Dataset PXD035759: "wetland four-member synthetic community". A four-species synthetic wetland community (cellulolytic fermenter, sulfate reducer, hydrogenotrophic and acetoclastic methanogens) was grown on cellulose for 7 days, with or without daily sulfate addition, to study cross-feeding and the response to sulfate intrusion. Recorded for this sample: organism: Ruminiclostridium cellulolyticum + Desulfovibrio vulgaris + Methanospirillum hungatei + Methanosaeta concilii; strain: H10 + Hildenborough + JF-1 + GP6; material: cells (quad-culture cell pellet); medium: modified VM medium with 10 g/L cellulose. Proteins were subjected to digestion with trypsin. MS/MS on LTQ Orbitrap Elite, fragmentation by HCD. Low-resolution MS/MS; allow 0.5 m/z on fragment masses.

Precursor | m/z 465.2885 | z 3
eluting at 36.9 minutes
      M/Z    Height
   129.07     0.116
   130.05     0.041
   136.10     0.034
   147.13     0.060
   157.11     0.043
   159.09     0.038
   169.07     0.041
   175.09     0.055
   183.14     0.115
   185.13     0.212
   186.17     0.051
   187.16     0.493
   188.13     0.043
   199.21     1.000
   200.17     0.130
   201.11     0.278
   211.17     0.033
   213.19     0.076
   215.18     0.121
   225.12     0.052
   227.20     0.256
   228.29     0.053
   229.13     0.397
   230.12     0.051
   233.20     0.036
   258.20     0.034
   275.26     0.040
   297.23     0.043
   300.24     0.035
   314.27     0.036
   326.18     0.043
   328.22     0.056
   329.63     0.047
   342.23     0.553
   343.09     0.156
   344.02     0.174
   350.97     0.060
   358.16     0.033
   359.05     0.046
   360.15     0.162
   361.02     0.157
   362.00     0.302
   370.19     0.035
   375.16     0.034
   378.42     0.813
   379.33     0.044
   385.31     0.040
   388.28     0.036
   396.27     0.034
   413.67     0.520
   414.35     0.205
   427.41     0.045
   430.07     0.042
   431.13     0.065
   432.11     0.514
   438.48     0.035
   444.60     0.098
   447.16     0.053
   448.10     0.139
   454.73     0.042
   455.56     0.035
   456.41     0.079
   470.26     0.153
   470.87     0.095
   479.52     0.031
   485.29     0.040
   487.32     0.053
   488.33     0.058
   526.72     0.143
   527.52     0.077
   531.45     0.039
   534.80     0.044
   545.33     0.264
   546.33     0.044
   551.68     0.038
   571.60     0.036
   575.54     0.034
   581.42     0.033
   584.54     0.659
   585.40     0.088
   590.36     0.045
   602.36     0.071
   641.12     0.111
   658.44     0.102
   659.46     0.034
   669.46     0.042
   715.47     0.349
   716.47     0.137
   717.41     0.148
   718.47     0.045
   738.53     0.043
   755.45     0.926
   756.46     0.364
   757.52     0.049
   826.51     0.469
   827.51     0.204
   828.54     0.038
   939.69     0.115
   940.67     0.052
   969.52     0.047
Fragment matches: 175.09 -> y1, 360.15 -> y3, 488.33 -> y4, 545.33 -> y5, 658.44 -> y6, 755.45 -> y7, 378.42 -> y7(2+), 826.51 -> y8, 413.67 -> y8(2+), 939.69 -> y9, 526.72 -> y10(2+), 584.54 -> y11(2+), 641.12 -> y12(2+), 227.20 -> b2, 342.23 -> b3, 157.11 -> y1-H2O, 199.21 -> a2, 314.27 -> a3, 470.26 -> y9(2+) or y4-H2O, 659.46 -> y6 iso1, 756.46 -> y7 iso1, 827.51 -> y8 iso1, 940.67 -> y9 iso1
Interpretation: LIDLIAPIGKGQR (confidence 0.99)
Mods: none
Calculated monoisotopic mass: 1392.8453 Da
Cleavages seen: 11 of 12
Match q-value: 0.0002
Protein match: Transcription termination factor Rho (rho, B8I1N0)
Residues: 423-435
Neutral mass: 1392.844 Da